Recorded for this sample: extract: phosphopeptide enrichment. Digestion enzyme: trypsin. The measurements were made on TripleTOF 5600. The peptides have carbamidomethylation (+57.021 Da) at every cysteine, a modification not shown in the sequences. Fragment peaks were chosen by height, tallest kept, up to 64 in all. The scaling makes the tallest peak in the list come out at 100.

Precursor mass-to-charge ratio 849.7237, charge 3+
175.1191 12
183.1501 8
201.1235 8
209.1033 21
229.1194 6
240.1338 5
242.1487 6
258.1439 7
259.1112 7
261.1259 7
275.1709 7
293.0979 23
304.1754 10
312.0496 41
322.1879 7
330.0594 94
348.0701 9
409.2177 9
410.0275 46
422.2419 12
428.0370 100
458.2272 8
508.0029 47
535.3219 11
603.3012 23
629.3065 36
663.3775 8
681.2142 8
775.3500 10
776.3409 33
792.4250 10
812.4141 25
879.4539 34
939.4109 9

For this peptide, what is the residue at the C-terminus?
Lysine, i.e. K.

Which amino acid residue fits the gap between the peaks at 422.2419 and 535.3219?
The observed gap, 113.0800, agrees with the residue mass of leucine or isoleucine (L/I), 113.0841.

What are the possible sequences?
* HAISGYM[Oxidation]YDENGSNLSEQLFQK (0.99)

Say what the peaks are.
| m/z | ion |
|---|---|
| 275.1709 | y2 |
| 422.2419 | y3 |
| 535.3219 | y4 |
| 663.3775 | y5 |
| 792.4250 | y6 |
| 879.4539 | y7 |
| 209.1033 | b2 |
| 322.1879 | b3 |
| 409.2177 | b4 |
| 629.3065 | b6 |
| 776.3409 | b7 |
| 939.4109 | b8 |
| 258.1439 | y2-NH3 |
| 304.1754 | b3-H2O |
| 458.2272 | int(LSEQ) |

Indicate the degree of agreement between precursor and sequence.
The calculated m/z is 849.7201, so the error is +4.3 ppm.